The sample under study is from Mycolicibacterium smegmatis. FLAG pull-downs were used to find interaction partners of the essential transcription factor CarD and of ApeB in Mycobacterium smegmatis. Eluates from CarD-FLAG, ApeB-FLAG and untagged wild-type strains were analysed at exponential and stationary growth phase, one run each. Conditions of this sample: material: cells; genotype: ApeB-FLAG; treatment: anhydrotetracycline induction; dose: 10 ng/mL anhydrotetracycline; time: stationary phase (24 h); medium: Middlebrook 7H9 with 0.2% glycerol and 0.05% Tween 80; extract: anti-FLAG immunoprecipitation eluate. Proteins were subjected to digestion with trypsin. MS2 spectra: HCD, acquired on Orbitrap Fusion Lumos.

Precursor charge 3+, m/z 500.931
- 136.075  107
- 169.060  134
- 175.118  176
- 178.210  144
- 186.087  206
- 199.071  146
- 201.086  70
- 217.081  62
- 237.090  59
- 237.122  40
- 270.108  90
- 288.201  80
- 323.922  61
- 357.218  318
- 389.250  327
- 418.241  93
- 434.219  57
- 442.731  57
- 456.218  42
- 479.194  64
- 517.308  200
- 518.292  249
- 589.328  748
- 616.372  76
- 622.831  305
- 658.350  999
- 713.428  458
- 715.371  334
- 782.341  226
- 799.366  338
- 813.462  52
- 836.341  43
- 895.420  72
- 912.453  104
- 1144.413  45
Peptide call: ANAERAEGIAETIR - 0.99
Modified residues: none
Calculated mass: 1499.7692 Da
Bonds covered: 9 of 13
Protein's organism: Mycolicibacterium smegmatis
Labelled peaks: {"175.118": "y1", "288.201": "y2", "389.250": "y3", "518.292": "y4", "589.328": "y5", "622.831": "y11(2+)", "658.350": "y12(2+)", "715.371": "y13(2+)", "186.087": "b2", "799.366": "b8", "912.453": "b9", "169.060": "b2-17", "782.341": "b8-17", "895.420": "b9-17", "201.086": "int(AE)"}
Likely co-fragmented peptide: DTAPVVSGVR (2+), giving b2 217.081, y4 418.241, y5 517.308, y6 616.372, y7 713.428